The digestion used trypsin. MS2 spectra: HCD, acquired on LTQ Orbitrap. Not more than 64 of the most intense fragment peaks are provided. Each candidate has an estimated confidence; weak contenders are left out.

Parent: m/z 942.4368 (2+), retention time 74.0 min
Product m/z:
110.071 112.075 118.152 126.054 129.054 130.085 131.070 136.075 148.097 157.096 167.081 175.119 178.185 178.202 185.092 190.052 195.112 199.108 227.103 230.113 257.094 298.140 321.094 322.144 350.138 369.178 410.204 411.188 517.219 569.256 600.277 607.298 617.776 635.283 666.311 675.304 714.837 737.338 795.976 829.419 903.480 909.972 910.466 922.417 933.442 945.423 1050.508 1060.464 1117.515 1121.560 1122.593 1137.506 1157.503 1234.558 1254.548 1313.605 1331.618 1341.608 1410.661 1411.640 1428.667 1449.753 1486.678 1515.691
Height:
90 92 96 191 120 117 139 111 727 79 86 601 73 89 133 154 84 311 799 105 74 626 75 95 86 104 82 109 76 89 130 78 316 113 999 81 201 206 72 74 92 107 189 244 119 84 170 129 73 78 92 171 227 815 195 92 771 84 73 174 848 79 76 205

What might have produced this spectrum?
PEAASPPPSQGQHYFDR
Chance of being right: 99%

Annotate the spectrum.
110.071 (H immonium), 136.075 (Y immonium), 157.096 (SP-CO internal), 167.081 (SP-H2O internal), 175.119 (y1), 185.092 (SP internal), 195.112 (PP internal), 199.108 (a2), 227.103 (b2), 230.113 (AAS internal), 298.140 (b3), 369.178 (b4), 410.204 (PPSQ internal), 569.256 (y9²⁺), 600.277 (y4), 617.776 (y10²⁺), 666.311 (y11²⁺), 714.837 (y12²⁺), 737.338 (y5), 922.417 (y7), 933.442 (parent-H2O²⁺), 945.423 (b10-NH3), 1137.506 (y9), 1234.558 (y10), 1313.605 (y11-H2O), 1331.618 (y11), 1410.661 (y12-H2O), 1411.640 (y12-NH3), 1428.667 (y12), 1515.691 (y13)